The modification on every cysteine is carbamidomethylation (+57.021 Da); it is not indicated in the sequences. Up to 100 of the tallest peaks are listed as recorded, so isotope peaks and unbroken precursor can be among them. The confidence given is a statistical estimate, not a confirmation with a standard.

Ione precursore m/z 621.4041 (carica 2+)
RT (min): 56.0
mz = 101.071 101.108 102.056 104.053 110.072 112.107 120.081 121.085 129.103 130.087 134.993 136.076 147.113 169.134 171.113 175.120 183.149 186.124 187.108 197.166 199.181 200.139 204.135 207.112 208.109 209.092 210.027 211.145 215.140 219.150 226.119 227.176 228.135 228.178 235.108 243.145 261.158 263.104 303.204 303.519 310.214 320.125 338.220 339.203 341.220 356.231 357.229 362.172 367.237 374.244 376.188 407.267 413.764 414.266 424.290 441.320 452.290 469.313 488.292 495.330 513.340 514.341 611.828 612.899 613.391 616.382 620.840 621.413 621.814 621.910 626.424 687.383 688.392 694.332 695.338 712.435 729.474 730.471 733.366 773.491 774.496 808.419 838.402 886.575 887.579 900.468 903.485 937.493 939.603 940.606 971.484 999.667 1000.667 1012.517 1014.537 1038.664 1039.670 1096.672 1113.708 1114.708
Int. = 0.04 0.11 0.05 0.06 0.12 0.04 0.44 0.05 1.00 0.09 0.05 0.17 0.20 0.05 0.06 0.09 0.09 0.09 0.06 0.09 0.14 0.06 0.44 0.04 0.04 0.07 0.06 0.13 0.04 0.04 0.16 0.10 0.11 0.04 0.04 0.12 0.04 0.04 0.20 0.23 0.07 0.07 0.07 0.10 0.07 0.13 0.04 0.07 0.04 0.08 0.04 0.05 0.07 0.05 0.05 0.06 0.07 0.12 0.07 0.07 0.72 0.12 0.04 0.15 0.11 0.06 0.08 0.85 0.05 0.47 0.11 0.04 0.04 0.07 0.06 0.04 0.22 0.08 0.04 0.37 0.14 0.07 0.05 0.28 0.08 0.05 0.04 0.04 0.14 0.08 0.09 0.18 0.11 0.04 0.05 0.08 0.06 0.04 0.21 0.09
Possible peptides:
1. KNLIFIPLVGK [0.99]
Precursor mass error: +2.3 ppm; Intensity explained: 64%; Bonds covered: 10 of 10; Protein: Small ribosomal subunit protein uS5 (rpsE, A0ABT6TC60); Position in protein: 68-78; Measured neutral mass: 1240.794 Da
Fragment assignments: 147.113 (y1), 204.135 (y2), 303.204 (y3), 513.340 (y5), 626.424 (y6), 773.491 (y7), 886.575 (y8), 999.667 (y9), 1113.708 (y10), 243.145 (b2), 356.231 (b3), 469.313 (b4), 616.382 (b5), 729.474 (b6), 413.764 (b7^2+), 939.603 (b8), 1038.664 (b9), 129.103 (y1-H2O), 130.087 (y1-NH3), 186.124 (y2-H2O), 187.108 (y2-NH3), 1096.672 (y10-NH3), 226.119 (b2-NH3), 338.220 (b3-H2O), 339.203 (b3-NH3), 452.290 (b4-NH3), 712.435 (b6-NH3), 101.108 (a1), 441.320 (a4), 183.149 (internal IP-CO), 199.181 (internal LI-CO), 200.139 (internal NL-CO), 211.145 (internal IP), 227.176 (internal LI), 228.135 (internal NL), 261.158 (internal IF), 310.214 (internal PLV), 341.220 (internal NLI), 367.237 (internal PLVG), 374.244 (internal LIF), 120.081 (imm F), 121.085 (imm F isotope), 414.266 (b7^2+ isotope), 514.341 (y5 isotope), 730.471 (b6 isotope), 774.496 (y7 isotope), 887.579 (y8 isotope), 940.606 (b8 isotope), 1000.667 (y9 isotope), 1039.670 (b9 isotope), 1114.708 (y10 isotope)

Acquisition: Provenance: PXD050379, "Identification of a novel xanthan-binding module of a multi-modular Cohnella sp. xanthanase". The sample analysed here came from Cohnella sp. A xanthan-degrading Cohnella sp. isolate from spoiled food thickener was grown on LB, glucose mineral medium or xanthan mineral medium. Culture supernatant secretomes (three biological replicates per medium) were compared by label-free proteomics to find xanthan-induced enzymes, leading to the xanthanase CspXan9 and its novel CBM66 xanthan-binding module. The sample: strain: 56 VKM B-36720; genome: JAZDQE000000000; material: culture supernatant (secretome); extract: in-gel tryptic digest. Proteolysis was carried out with trypsin. Spectra were recorded on Q Exactive HF using HCD fragmentation.